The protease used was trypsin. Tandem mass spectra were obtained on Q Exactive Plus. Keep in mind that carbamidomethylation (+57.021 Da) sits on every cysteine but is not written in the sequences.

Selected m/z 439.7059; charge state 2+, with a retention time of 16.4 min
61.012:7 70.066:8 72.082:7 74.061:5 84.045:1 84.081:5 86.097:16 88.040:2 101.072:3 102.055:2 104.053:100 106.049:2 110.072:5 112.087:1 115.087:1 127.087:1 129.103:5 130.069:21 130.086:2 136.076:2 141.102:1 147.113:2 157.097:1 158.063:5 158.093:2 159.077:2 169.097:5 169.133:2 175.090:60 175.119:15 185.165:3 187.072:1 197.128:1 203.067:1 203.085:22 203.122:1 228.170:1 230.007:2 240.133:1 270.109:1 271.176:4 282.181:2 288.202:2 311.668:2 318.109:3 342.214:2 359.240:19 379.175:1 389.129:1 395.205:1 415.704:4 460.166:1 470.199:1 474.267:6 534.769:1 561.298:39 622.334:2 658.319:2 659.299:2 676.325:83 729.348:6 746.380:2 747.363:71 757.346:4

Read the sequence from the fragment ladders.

Precursor: m/z 439.7059; charge: 2+; neutral mass: 877.397 Da.

y series read C-terminus first; origin at water plus a proton (19.018):
y1 175.119: +156.101 = R
y2 288.202: +113.083 = L/I
y3 359.240: +71.038 = A
y4 474.267: +115.027 = D
y5 561.298: +87.031 = S
y6 676.325: +115.027 = D
y7 747.363: +71.038 = A
Final y -> MH+: 131.04 = M

We read the b series from the N-terminus, starting from a proton (1.007):
b2 203.085: +202.078 = a gap that could be A + M, or D + S, or T + T
b3 318.109: +115.024 = D

Matched peptide: MADSDALR. Calculated mass: 877.396 Da. Note that the steps do not separate L from I.

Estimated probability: 0.99
Interpreted peaks: [(86.097, "imm L/I"), (88.040, "imm D"), (104.053, "imm M"), (112.087, "imm R-17"), (158.093, "y1-17"), (159.077, "int(AD-28)"), (175.090, "a2"), (175.119, "y1"), (187.072, "int(AD)"), (203.067, "int(DS)"), (203.085, "b2"), (271.176, "y2-17"), (288.202, "y2"), (318.109, "b3"), (342.214, "y3-17"), (359.240, "y3"), (389.129, "int(ADSD)"), (474.267, "y4"), (561.298, "y5"), (658.319, "y6-18"), (659.299, "y6-17"), (676.325, "y6"), (729.348, "y7-18"), (747.363, "y7")]